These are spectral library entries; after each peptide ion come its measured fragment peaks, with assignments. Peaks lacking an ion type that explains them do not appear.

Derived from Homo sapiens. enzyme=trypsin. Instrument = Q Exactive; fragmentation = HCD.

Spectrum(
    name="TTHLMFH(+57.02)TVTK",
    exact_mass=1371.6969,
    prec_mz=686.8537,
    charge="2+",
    peaks=[
    (110.071, 999, "Imm-H"),
    (129.102, 158, "y1-18"),
    (130.086, 233, "y1-17"),
    (147.112, 143, "y1"),
    (175.106, 77, "a2"),
    (203.102, 31, "b2"),
    (223.155, 137, "int. HL-28"),
    (230.150, 45, "y2-18"),
    (239.114, 72, "int. TH"),
    (248.160, 184, "y2"),
    (251.150, 148, "int. HL"),
    (278.125, 99, "int. H(+57.02)T-18"),
    (296.134, 197, "int. H(+57.02)T"),
    (314.159, 37, "int. FH(+57.02)-28"),
    (322.150, 107, "b3-18"),
    (340.161, 261, "b3"),
    (342.155, 113, "int. FH(+57.02)"),
    (347.227, 32, "y3"),
    (382.188, 31, "int. HLM"),
    (443.199, 36, "int. FH(+57.02)T"),
    (448.277, 62, "y4"),
    (453.244, 128, "b4"),
    (463.217, 65, "b7^2+"),
    (473.195, 62, "int. MFH(+57.02)"),
    (513.745, 54, "b8^2+"),
    (574.242, 45, "int. MFH(+57.02)T"),
    (576.800, 37, "y9-18^2+"),
    (584.284, 60, "b5"),
    (585.806, 255, "y9^2+"),
    (642.356, 57, "y5"),
    (677.852, 123, "precursor-18^2+"),
    (731.351, 40, "b6"),
    (789.421, 98, "y6"),
    (920.464, 179, "y7"),
    (925.429, 39, "b7"),
    (1033.542, 149, "y8")
]
)
Chance of being right: 0.90